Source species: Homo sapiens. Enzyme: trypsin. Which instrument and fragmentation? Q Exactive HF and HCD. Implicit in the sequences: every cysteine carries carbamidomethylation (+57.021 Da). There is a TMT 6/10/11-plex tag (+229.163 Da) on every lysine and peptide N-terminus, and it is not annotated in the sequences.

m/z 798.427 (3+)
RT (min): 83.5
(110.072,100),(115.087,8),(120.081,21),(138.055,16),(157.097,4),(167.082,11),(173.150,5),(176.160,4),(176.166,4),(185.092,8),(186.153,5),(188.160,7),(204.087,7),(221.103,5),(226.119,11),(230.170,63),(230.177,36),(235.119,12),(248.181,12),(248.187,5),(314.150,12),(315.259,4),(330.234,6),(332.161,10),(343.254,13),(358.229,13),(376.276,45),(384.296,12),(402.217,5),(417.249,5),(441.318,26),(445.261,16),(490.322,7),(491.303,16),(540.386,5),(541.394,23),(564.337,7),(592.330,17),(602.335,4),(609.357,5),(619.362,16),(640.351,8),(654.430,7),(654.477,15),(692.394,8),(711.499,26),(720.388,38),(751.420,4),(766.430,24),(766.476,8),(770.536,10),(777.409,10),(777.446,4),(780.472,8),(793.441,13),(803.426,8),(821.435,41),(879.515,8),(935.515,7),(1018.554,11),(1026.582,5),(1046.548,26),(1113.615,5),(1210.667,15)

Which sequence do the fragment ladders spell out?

From precursor m/z 798.427 and charge 3+, the neutral mass comes to 2392.259 Da.

Reading from the C-terminal end, the y series starts at water plus a proton (19.018):
y1 376.276: +357.258 = K(+229.16)
y2 491.303: +115.027 = D
y3 619.362: +128.059 = Q
y4 766.430: +147.068 = F
y5 879.515: +113.085 = L/I
y6 1026.582: +147.067 = F
y7 1113.615: +87.033 = S
y8 1210.667: +97.052 = P
Intact peptide (MH+) less the final y ion: 1182.60 = a gap, left open

b ladder (N-terminus first), start = proton (1.007):
b1 358.229: +357.222 = Q with the terminal +229.16
b2 445.261: +87.032 = S
b3 592.330: +147.069 = F
b4 720.388: +128.058 = Q
b5 821.435: +101.047 = T
b7 1046.548: +225.113 = a gap, perhaps P + Q

Given the precursor mass, the b ion at 1046.548 and the y ion at 1210.667 break bonds that are 137.06 apart: H

What the steps support is QSFQT[225.113 Da]HPSFLFQDK; they leave the rest open. Mass does not tell L from I, so L stands for either.

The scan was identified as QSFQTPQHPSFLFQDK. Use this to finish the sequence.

225.113 Da is PQ, whose residues add up to 225.111.
Calculated mass 2392.258 Da; observed 2392.259 Da.

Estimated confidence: near certain, 99%
Identified fragments:
- y1, 376.28
- y2, 491.30
- y3, 619.36
- y4, 766.43
- y5, 879.52
- y6, 1026.58
- y7, 1113.62
- y8, 1210.67
- b1, 358.23
- b2, 445.26
- b3, 592.33
- b4, 720.39
- b5, 821.44
- b7, 1046.55
- y3-NH3, 602.34
- b5-H2O, 803.43
- a1, 330.23
- a3, 564.34
- a4, 692.39
- a5, 793.44
- a7, 1018.55
- int(PS-CO), 157.10
- int(PS-H2O), 167.08
- int(PS), 185.09
- int(PQ), 226.12
- int(HP), 235.12
- int(PSF-H2O), 314.15
- int(PSF), 332.16
- Imm-H, 110.07
- Imm-F, 120.08
- tag ion, 230.17